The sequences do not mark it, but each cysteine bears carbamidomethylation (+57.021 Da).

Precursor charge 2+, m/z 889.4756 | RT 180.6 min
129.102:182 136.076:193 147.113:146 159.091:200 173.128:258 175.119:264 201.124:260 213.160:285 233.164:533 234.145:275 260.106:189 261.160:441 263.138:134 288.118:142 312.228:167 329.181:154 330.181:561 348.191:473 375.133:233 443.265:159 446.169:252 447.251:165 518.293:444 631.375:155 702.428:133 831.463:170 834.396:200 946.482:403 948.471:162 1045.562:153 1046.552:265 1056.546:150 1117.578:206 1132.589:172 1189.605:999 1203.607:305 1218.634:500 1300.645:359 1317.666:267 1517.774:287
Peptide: FLSLQGSVDEAIANVSK (90%)
PTMs: none
Chemical formula: C78H128N20O27
Monoisotopic mass: 1776.9258 Da
Mass error: +6.1 ppm
Explained intensity: 64%
Neutral mass: 1776.937 Da
Order not fixed by the main ion series: F1-L2, E10-A11, N14-V15
Peaks accounted for:
- y1, 147.113
- y2, 234.145
- y4, 447.251
- y5, 518.293
- y6, 631.375
- y8, 831.463
- y9, 946.482
- y10, 1045.562
- y11, 1132.589
- y12, 1189.605
- y13, 1317.666
- y15, 1517.774
- b2, 261.160
- b3, 348.191
- y1-18, 129.102
- y13-17, 1300.645
- b3-18, 330.181
- b4-18, 443.265
- a2, 233.164
- LS-28 internal, 173.128
- LS internal, 201.124
- SLQ internal, 329.181

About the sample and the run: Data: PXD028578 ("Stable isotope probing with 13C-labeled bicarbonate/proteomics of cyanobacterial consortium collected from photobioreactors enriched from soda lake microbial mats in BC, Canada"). Species sampled: Phormidium sp. OSCR. Recorded for this sample: material: cell pellet; treatment: 13C-bicarbonate (2% 13C); setting: stirred photobioreactor, 16:8 h light:dark. For digestion, trypsin was used. The instrument in this experiment was Q Exactive; ions were fragmented by HCD.